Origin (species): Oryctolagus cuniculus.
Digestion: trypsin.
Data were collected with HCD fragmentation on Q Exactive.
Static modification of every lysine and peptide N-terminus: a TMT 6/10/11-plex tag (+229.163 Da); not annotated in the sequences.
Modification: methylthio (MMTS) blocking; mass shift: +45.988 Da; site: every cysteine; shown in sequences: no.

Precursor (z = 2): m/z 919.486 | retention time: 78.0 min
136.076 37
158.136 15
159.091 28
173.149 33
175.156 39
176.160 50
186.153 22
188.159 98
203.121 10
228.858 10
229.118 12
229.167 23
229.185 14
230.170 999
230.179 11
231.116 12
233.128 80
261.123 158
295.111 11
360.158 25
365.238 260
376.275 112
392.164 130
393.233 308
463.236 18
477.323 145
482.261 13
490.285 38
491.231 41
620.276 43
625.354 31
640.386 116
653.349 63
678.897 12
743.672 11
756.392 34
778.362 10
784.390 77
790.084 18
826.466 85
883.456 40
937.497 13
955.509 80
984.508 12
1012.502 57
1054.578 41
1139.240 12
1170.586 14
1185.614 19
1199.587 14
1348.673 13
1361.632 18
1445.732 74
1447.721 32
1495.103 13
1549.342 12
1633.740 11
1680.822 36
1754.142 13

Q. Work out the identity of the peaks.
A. 376.275: y1, 477.323: y2, 640.386: y3, 826.466: y4, 955.509: y5, 1054.578: y6, 1185.614: y7, 1348.673: y8, 1445.732: y9, 393.233: b1, 490.285: b2, 653.349: b3, 784.390: b4, 883.456: b5, 1012.502: b6, 1361.632: b8, 937.497: y5-H2O, 365.238: a1, 625.354: a3, 756.392: a4, 984.508: a6, 203.121: internal-MV-CO, 229.118: internal-VE, 231.116: internal-MV, 233.128: internal-PY-CO, 261.123: internal-PY, 295.111: internal-YM, 360.158: internal-MVE, 392.164: internal-PYM, 491.231: internal-PYMV, 620.276: internal-PYMVE, 136.076: imm(Y), 159.091: imm(W), 230.170: cleaved tag

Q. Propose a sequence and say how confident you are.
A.
1. YPYMVEWYTK - 99%

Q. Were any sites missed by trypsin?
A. Zero missed sites.

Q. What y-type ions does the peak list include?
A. y1, y2, y3, y4, y5, y6, y7, y8 and y9.

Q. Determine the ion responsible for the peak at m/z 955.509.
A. What appears at m/z 955.509 is y5, namely the last 5 residues (EWYTK), charge 1+.